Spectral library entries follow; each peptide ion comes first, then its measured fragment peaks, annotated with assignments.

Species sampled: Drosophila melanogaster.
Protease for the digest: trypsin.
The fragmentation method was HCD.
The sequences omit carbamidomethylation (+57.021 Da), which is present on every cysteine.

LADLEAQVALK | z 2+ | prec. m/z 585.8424
101.072	18	imm(Q)
102.056	14	imm(E)
110.072	74	?
120.081	93	?
129.103	83	y1-H2O+
130.087	15	y1-NH3+
136.076	35	?
147.113	30	y1+
157.134	47	a2+
171.113	13	?
175.120	18	?
185.129	27	b2+
187.145	18	?
201.124	42	?
213.088	16	?
215.140	15	?
229.119	16	?
243.135	13	?
244.166	37	?
251.151	26	?
275.127	15	?
279.135	13	?
284.125	61	?
300.156	26	b3+
303.146	100	?
303.400	33	?
355.199	36	?
383.193	46	?
393.262	26	?
416.232	18	?
421.257	32	?
468.284	16	?
616.381	14	?
629.402	21	y6+
758.442	25	y7+
871.528	14	y8+
941.529	18	?
986.556	33	y9+
1013.527	11	?
1057.596	14	y10+
Chance of being right: 0.99

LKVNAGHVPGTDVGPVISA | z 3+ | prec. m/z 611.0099
110.072	7	imm(H)
129.103	25	?
131.082	6	?
155.082	14	int(PG)
159.077	13	y2-H2O+
159.092	10	?
169.134	25	int(VP-CO)
173.129	6	int(IS-CO)
177.088	100	y2+
187.145	14	?
197.130	9	int(VP)
201.124	21	int(IS)
226.156	8	?
242.187	9	b2+
254.151	8	int(VPG)
288.204	9	?
290.172	7	y3+
303.395	18	?
371.158	22	int(PGTD)
470.227	6	int(PGTDV)
479.237	6	?
527.248	9	int(PGTDVG)
557.306	12	?
578.307	6	?
595.322	15	b12++
644.855	6	b13++
673.367	41	b14++
695.375	12	?
713.394	7	?
720.418	13	b7+
721.895	15	b15++
723.369	10	?
757.428	8	?
770.419	14	?
771.427	20	b16++
819.487	42	b8+
848.436	7	?
1006.568	6	?
1288.708	9	b13+
1345.724	17	b14+
Chance of being right: 0.99

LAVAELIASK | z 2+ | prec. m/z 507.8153
101.072	13	?
110.072	34	?
115.087	10	?
120.081	31	?
129.103	47	y1-H2O+
130.087	12	y1-NH3+
131.082	11	?
136.076	17	?
143.119	32	int(AV-CO)
147.113	19	y1+
157.134	78	a2+
159.092	9	?
171.113	21	int(AV)
175.119	16	?
185.129	100	b2+
187.145	28	?
215.140	10	?
234.146	21	y2+
284.198	14	b3+
298.214	10	int(LIA)
300.156	9	int(VAE)
303.386	21	?
303.408	34	?
305.183	30	y3+
314.172	11	int(AEL)
413.241	14	int(VAEL)
418.266	16	y4+
449.219	14	?
531.289	16	?
531.352	12	y5+
619.323	22	?
660.396	30	y6+
667.364	10	?
675.365	14	?
678.360	9	?
718.392	19	?
731.433	63	y7+
830.501	37	y8+
831.492	13	?
901.550	23	?
Chance of being right: 0.99

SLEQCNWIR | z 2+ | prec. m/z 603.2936
101.072	7	imm(Q)
102.056	10	imm(E)
104.054	10	?
110.072	15	?
120.081	22	?
129.066	8	?
129.103	21	?
132.103	16	?
133.061	15	?
136.076	22	?
147.113	9	?
172.116	16	?
173.129	100	a2+
175.120	41	y1+
201.088	13	?
201.124	41	b2+
217.138	54	?
229.119	7	?
235.108	7	?
240.099	10	?
245.132	16	?
288.204	17	y2+
303.385	7	?
303.406	32	?
474.284	8	y3+
588.328	14	y4+
674.221	10	?
690.423	9	?
707.383	7	?
731.375	12	?
732.375	18	?
748.358	31	y5+
846.397	7	?
847.400	24	?
874.443	22	?
876.419	42	y6+
959.483	8	?
960.481	36	?
987.542	11	?
1005.461	50	y7+
Chance of being right: 0.99

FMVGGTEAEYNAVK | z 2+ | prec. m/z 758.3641
101.072	3	?
110.072	4	?
120.081	18	imm(F)
129.103	15	y1-H2O+
130.087	4	y1-NH3+
136.076	6	imm(Y)
147.113	5	y1+
175.120	26	?
185.165	5	?
203.119	37	?
212.104	9	?
213.161	7	?
239.115	4	?
240.099	4	?
251.122	56	a2+
279.117	38	b2+
303.386	7	?
303.407	14	?
314.183	3	?
331.188	4	?
331.210	100	?
429.211	7	?
431.263	4	y4+
484.278	5	?
528.280	4	?
594.329	8	y5+
674.767	4	?
723.370	8	y6+
740.439	5	?
794.405	9	y7+
923.455	8	y8+
1024.496	6	y9+
1047.588	4	?
1048.602	7	?
1081.521	9	y10+
1121.525	6	y11-NH3+
1138.543	31	y11+
1237.614	16	y12+
1258.688	7	?
1259.693	10	?
Chance of being right: 0.99